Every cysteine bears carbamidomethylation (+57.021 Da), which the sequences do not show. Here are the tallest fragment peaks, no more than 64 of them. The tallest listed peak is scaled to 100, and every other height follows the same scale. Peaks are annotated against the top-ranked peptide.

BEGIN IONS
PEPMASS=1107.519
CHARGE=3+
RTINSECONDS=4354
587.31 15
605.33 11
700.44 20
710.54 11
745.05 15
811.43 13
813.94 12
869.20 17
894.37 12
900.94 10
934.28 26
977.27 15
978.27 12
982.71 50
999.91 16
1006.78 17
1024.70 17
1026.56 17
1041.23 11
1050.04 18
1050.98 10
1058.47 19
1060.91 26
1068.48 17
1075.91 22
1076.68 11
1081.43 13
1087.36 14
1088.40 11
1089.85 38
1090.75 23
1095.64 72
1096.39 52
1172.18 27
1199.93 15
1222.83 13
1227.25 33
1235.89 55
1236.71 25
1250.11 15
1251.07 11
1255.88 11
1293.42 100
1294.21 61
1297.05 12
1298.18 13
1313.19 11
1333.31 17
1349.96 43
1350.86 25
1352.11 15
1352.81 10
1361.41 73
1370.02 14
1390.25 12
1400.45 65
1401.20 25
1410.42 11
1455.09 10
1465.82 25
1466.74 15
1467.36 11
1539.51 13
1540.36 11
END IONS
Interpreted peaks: 710.54 is y6; 894.37 is y8; 1352.81 is y12; 813.94 is y14^2; 1172.18 is y21^2; 1235.89 is y22^2; 1293.42 is y23^2; 1349.96 is y24^2; 1400.45 is y25^2; 934.28 is y25^3; 1227.25 is y22-H2O^2; 605.33 is b5-NH3
Leading candidate: QNFMTIDQDQSGTVEHHELSQ[Deamidated]AIALMGYR 25%; or QNFMTIDQDQSGTVEHHELSQAIALMGYR at M+1 20%; or QNFMTIDQDQ[Deamidated]SGTVEHHELSQAIALMGYR 20%
Neutral mass: 3319.535 Da

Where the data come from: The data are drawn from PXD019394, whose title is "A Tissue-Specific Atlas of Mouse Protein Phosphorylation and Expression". The analysed material came from Mus musculus. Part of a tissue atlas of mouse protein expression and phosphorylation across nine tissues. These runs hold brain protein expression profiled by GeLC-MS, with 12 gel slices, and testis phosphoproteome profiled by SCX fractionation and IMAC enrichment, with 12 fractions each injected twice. Digestion: trypsin. Acquired on LTQ Orbitrap with CID. Expect fragment mass errors of up to 0.5 m/z.